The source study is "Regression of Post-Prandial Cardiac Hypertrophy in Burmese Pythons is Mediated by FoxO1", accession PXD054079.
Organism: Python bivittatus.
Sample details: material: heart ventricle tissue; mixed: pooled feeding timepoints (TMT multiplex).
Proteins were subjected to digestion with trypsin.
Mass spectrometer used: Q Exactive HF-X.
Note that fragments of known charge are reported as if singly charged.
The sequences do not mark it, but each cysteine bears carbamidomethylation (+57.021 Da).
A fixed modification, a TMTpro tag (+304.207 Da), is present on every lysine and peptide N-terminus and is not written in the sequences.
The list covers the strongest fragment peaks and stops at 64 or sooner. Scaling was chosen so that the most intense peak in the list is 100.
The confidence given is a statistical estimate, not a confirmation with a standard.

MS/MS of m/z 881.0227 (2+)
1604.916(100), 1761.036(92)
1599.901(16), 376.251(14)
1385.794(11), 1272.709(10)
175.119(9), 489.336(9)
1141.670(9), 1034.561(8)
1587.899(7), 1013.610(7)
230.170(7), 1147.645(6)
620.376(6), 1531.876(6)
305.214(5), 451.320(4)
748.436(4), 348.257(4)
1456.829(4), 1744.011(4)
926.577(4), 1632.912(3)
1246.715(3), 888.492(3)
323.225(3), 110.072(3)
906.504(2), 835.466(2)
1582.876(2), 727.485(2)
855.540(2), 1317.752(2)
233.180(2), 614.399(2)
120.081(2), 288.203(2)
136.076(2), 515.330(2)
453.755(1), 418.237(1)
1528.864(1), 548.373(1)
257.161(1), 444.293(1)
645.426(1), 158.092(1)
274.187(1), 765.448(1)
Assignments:
175.119: y1
274.187: y2
444.293: y4
515.330: y5
614.399: y6
727.485: y7
855.540: y8
926.577: y9
1013.610: y10
1141.670: y11
1272.709: y12
1385.794: y13
376.251: b1
489.336: b2
620.376: b3
748.436: b4
835.466: b5
906.504: b6
1034.561: b7
1147.645: b8
1246.715: b9
1317.752: b10
158.092: y1-NH3
257.161: y2-NH3
888.492: b6-H2O
348.257: a1
1761.036: precursor
305.214: intact tag
Ranking:
1. ALMQSAQIVAAVVR, firm
Modifications: only the fixed ones
Chemical formula: C71[13C]7H138N20[15N]2O21S
Monoisotopic mass: 1760.0303 Da
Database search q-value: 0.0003
Order not shown by the fragments: A11-V12